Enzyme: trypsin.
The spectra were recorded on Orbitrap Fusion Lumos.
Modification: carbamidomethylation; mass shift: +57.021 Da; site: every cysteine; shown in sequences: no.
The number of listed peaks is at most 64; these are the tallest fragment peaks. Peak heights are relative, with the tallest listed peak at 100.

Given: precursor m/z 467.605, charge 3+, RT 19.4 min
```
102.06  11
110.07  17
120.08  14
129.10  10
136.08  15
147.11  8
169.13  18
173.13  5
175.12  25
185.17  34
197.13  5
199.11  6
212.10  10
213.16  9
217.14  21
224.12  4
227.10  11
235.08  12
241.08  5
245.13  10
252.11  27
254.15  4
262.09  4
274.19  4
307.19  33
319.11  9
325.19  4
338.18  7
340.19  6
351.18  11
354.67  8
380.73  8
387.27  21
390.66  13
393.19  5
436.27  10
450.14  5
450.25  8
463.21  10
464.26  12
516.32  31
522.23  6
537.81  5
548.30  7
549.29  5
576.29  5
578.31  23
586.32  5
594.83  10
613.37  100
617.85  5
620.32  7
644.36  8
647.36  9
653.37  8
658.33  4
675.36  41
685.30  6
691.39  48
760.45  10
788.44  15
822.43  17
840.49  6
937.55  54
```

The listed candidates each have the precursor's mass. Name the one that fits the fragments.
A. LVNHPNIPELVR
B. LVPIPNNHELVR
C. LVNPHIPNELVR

Candidate A.

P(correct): 99%
Fragment annotation:
* 102.06 = immonium E
* 110.07 = immonium H
* 175.12 = y1
* 185.17 = a2
* 199.11 = PE-CO internal
* 212.10 = PN internal
* 213.16 = b2
* 224.12 = NH-CO internal
* 227.10 = PE internal
* 252.11 = NH internal
* 274.19 = y2
* 307.19 = y5^2
* 325.19 = PNI internal
* 338.18 = b6^2
* 340.19 = IPE internal
* 351.18 = VNH internal
* 387.27 = y3
* 436.27 = a4
* 463.21 = NHPN internal
* 464.26 = b4
* 516.32 = y4
* 537.81 = y9^2
* 586.32 = y10-NH3^2
* 594.83 = y10^2
* 613.37 = y5
* 644.36 = y11^2
* 647.36 = a6
* 658.33 = b6-NH3
* 675.36 = b6
* 760.45 = a7
* 788.44 = b7
* 840.49 = y7
* 937.55 = y8
Further peaks fit a co-eluting peptide: LMIQQFR/2 at m/z 468.26, with b2 245.13, y3 450.25, y4 578.31, y5 691.39, y6 822.43